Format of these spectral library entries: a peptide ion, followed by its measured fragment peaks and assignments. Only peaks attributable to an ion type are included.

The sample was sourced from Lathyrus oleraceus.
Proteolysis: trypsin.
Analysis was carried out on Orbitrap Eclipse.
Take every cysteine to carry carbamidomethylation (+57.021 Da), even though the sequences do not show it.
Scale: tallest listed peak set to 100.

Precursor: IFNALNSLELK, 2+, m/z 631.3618
120.0805 47 immonium F
129.1018 6 y1-H2O
130.0859 4 y1-NH3
147.1126 8 y1
158.0920 5 internal NA-CO
186.0872 3 internal NA
233.1649 90 a2
260.1971 12 y2
261.1599 26 b2
262.1188 11 internal FN
299.1722 5 internal NAL
315.1667 3 internal LNS
333.1562 10 internal FNA
371.2296 5 y3-H2O
375.2031 17 b3
389.2401 8 y3
418.2451 4 a4
444.2091 6 internal NSLE
446.2409 9 b4
502.3245 6 y4
589.3566 14 y5
686.3734 3 y6-NH3
703.4002 41 y6
816.4841 44 y7
887.5208 38 y8
984.5367 12 y9-NH3
1001.5605 100 y9
1131.6063 7 y10-NH3
1148.6337 21 y10
Estimated confidence: 99%

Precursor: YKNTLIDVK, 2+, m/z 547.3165
84.0806 26 immonium K-NH3
86.0962 19 immonium L/I
129.1020 100 y1-H2O
130.0861 17 y1-NH3
136.0756 26 immonium Y
147.1130 26 y1
246.1820 43 y2
275.1396 7 b2-NH3
292.1665 16 b2
329.1831 6 internal NTL
361.2090 12 y3
465.7868 15 y8(2+)
474.2950 8 y4
587.3776 6 y5
688.4241 12 y6
785.4429 7 y7-NH3
802.4706 60 y7
848.4536 11 b7
Estimated confidence: 99%

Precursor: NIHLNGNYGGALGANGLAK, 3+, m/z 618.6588
129.1013 9 y1-H2O
136.0750 45 immonium Y
200.1388 9 a2
218.1496 8 y2
365.1921 13 b3
502.2983 9 y5
512.2393 7 b10-NH3(2+)
573.3348 13 y6
630.3574 100 y7
649.3409 7 b6
743.4411 33 y8
763.3840 30 b7
871.4982 14 y10
926.4453 6 b8
928.5219 15 y11
1040.4905 20 b10
1094.5021 8 b11-NH3
1111.5265 24 b11
Estimated confidence: 99%

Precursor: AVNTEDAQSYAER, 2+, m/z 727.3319
143.1175 48 a2
171.1124 16 b2
175.1187 14 y1
188.1028 9 internal NT-CO
198.0871 11 internal NT-H2O
216.0976 19 internal NT
285.1570 15 b3
304.1622 7 y2
368.1916 7 b4-H2O
375.1992 13 y3
386.2030 9 b4
460.1666 5 internal NTED
538.2629 17 y4
625.2949 49 y5
633.2753 19 y11-H2O(2+)
633.7648 9 y11-NH3(2+)
736.3273 6 y6-NH3
753.3533 39 y6
824.3912 62 y7
922.3910 5 y8-NH3
939.4177 100 y8
1050.4469 9 y9-H2O
1068.4591 75 y9
1151.5007 6 y10-H2O
1169.5071 51 y10
1265.5325 6 y11-H2O
1266.5228 10 y11-NH3
1283.5502 34 y11
Estimated confidence: 99%

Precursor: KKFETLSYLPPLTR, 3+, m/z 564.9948
120.0807 12 immonium F
129.1020 6 b2(2+)
136.0753 16 immonium Y
175.1183 7 y1
223.1073 10 internal SY-CO
251.1041 4 internal SY
267.1590 4 b4(2+)
292.1816 34 y5(2+)
486.3056 25 y4
583.3575 100 y5
696.4394 8 y6
747.4517 5 b6
834.4788 6 b7
859.5113 7 y7
979.5177 5 b8-H2O
997.5354 14 b8
1110.6251 9 b9
Estimated confidence: 99%